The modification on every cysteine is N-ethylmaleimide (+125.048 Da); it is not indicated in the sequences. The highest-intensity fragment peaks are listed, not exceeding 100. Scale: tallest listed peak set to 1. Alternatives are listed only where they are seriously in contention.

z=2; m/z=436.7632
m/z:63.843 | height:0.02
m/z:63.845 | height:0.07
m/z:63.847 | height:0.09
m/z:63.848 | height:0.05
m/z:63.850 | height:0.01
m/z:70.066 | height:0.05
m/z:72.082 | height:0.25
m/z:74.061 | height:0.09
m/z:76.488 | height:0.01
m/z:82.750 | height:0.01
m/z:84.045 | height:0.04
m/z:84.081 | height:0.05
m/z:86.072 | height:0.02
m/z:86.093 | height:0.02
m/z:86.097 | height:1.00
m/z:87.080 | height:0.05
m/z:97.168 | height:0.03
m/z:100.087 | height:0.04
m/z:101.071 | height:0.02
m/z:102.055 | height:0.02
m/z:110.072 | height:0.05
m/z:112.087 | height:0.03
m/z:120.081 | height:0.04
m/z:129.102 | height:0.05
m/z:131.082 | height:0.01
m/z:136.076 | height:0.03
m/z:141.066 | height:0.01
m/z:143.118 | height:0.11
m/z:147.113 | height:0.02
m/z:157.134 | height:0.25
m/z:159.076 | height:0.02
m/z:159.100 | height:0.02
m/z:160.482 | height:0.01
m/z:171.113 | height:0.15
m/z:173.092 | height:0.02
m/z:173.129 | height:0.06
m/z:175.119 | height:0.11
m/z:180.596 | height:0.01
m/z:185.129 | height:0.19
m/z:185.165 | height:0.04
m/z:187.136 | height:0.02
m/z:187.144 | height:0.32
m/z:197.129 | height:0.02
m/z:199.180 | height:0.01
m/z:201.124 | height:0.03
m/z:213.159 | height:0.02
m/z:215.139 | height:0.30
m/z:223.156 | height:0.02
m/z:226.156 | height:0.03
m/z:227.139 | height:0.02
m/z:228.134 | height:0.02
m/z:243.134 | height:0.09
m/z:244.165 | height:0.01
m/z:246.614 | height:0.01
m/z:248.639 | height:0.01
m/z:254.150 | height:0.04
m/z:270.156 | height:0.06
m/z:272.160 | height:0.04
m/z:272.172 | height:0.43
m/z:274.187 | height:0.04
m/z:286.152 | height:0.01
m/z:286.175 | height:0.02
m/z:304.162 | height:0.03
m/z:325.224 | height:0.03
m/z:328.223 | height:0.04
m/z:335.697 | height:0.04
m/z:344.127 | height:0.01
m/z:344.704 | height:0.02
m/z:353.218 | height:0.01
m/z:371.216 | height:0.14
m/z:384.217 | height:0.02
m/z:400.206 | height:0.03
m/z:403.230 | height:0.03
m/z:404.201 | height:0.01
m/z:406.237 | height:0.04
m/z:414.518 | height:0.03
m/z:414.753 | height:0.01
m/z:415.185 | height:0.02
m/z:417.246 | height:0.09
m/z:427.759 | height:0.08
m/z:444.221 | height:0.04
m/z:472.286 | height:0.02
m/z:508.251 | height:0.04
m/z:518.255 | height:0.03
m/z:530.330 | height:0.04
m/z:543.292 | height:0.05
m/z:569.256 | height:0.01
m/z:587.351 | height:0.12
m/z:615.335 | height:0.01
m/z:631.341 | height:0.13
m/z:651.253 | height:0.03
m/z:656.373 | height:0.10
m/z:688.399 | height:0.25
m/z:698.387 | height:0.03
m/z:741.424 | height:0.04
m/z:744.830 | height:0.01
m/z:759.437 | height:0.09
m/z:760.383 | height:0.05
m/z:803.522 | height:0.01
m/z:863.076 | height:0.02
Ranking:
- LATGLIER, probability 0.99
Chemical formula: C38H69N11O12
Theoretical neutral mass: 871.5127 Da
Precursor mass error: -1.0 ppm
Residues the ladder does not order: none
Peak assignments:
74.06 imm. T
84.05 imm. E-H2O
86.10 imm. L/I
102.06 imm. E
112.09 imm. R-NH3
157.13 a2
175.12 y1
185.13 b2
254.15 TGL-H2O internal
272.16 TGL internal
286.15 y2-H2O
286.18 b3
304.16 y2
335.70 y6-H2O(2+)
344.70 y6(2+)
371.22 y7-H2O(2+)
417.25 y3
427.76 parent-H2O(2+)
530.33 y4
587.35 y5
688.40 y6
741.42 y7-H2O
759.44 y7

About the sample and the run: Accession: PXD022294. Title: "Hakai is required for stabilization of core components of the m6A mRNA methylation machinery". The sample comes from Drosophila melanogaster. Experimental condition: strain: S2R+; material: cells; genotype: control knockdown (lacZ dsRNA). The protease here was trypsin. Spectra were recorded on Q Exactive Plus using HCD fragmentation.